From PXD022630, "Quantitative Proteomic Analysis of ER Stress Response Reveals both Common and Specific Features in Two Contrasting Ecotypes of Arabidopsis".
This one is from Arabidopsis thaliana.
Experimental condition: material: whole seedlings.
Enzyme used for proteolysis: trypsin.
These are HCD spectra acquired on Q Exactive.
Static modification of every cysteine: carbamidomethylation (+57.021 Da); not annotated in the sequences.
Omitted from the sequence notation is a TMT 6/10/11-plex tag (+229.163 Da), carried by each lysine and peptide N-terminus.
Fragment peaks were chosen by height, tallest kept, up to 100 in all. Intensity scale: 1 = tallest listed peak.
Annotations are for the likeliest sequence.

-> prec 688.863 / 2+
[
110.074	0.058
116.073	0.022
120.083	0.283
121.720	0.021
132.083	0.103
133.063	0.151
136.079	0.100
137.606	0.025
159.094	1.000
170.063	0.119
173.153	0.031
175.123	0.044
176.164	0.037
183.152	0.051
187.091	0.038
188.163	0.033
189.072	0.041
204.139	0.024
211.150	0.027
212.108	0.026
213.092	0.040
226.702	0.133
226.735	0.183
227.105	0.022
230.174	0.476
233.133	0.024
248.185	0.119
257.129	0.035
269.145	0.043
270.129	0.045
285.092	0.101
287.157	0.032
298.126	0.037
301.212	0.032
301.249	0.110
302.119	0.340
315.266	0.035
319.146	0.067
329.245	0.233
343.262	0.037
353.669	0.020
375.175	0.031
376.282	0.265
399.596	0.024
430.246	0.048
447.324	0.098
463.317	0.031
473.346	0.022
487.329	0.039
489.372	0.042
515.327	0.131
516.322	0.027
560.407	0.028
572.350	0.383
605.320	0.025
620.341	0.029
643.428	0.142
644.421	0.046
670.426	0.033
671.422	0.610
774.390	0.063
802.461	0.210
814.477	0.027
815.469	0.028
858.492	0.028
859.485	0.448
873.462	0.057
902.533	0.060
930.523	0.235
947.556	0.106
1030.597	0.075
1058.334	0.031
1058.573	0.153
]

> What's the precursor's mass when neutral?
1375.711 Da, i.e. (m/z − 1.00728) × 2.

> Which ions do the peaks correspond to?
133.063: y1+ +N
319.146: y2+ +W
329.245: b1+ +V
515.327: b2+ +W
572.350: b3+ +G
671.422: b4+ +V
802.461: b5+ +M
859.485: b6+ +G
930.523: b7+ +A
302.119: y2-NH3+
301.249: a1+
487.329: a2+
643.428: a4+
902.533: a7+
189.072: MG internal
257.129: GAQ internal
159.094: imm W
230.174: intact tag
516.322: b2+ iso1
644.421: a4+ iso1

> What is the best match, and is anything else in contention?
{"VWGVMGAQWN": "99%"}

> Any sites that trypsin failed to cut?
None.